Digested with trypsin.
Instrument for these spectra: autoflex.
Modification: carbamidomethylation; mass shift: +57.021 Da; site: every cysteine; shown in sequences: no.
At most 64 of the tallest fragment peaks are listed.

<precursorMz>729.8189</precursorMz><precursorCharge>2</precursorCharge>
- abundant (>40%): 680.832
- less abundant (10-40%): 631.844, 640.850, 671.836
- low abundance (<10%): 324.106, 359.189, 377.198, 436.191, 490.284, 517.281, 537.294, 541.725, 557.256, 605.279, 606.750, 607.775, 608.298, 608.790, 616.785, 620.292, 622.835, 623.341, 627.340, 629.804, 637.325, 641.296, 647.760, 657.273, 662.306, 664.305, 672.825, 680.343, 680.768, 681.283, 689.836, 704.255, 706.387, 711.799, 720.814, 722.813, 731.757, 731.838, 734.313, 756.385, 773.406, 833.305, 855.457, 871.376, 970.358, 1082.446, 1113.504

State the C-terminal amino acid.
Lysine, K.

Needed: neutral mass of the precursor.
By the relation M = (m/z − 1.00728) × 2, M is 1457.623 Da.

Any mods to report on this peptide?
Modified: yes (phosphorylation on S2 and phosphorylation on S4).

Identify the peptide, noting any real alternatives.
RS(+79.97)LS(+79.97)VEHLETK (0.99)

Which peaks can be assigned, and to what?
324.106 b2
359.189 y3-H2O
377.198 y3
436.191 b7-H3PO4²⁺
490.284 y4
541.725 b8²⁺
557.256 b9-H3PO4²⁺
605.279 b5-H3PO4
607.775 b10-H3PO4²⁺
627.340 y5
647.760 b10-H2O²⁺
680.832 prec-H3PO4²⁺
720.814 prec-H2O²⁺
734.313 b6-H3PO4
756.385 y6
855.457 y7
871.376 b7-H3PO4
1082.446 b8
1113.504 b9-H3PO4